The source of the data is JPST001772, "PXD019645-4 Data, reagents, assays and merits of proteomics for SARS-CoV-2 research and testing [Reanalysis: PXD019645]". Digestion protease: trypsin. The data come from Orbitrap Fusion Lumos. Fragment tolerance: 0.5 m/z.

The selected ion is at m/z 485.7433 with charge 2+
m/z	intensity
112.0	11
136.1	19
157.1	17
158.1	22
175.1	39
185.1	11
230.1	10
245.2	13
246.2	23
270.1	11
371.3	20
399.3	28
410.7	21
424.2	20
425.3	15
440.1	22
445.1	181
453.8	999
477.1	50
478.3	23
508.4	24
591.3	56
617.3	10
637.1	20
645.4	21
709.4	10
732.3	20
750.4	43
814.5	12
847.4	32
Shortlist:
  RLEM(+15.99)YSR	very likely, 90%
Molecular formula: C40H67N13O13S | Calculated monoisotopic mass: 969.4702 Da | Mass error: +1.9 ppm | Backbone bonds with an ion: 3 of 6 | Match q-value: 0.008 | Order taken from the database: R1-E3, M4-Y5
Marked peaks: 175.1 = y1+ | 399.3 = b3+ | 709.4 = b5+ | 158.1 = y1-NH3+